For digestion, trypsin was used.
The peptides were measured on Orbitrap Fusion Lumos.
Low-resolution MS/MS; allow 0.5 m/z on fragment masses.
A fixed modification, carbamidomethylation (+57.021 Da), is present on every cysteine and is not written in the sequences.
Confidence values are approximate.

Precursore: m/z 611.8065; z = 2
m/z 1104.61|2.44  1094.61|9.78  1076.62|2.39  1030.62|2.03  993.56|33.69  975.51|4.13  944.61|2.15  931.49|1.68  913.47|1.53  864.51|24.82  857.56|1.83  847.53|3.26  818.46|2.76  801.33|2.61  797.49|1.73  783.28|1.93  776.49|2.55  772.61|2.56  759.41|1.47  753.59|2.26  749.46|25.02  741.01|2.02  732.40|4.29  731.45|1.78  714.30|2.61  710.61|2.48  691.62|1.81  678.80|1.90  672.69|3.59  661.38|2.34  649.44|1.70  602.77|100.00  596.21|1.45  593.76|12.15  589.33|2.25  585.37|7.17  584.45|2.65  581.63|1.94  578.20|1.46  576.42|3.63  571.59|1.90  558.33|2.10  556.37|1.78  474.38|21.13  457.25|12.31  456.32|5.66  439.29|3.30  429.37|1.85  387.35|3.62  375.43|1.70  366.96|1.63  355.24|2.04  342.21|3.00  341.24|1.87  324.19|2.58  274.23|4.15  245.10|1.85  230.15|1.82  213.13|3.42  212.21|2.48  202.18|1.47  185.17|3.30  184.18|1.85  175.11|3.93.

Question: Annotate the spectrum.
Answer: 602.77 [parent-H2O^2] | 993.56 [y8] | 749.46 [y6] | 864.51 [y7] | 474.38 [y4] | 457.25 [b4-NH3] | 1094.61 [y9] | 585.37 [y5-NH3] | 274.23 [y2] | 975.51 [y8-H2O] | 175.11 [y1] | 387.35 [y3] | 213.13 [b2-NH3] | 847.53 [y7-NH3] | 342.21 [b3-NH3] | 818.46 [b7-H2O] | 584.45 [y5-H2O] | 212.21 [b2-H2O] | 1076.62 [y9-H2O] | 1030.62 [b9-H2O]

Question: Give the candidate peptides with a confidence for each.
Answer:
* QTEDFQSLVR (0.99)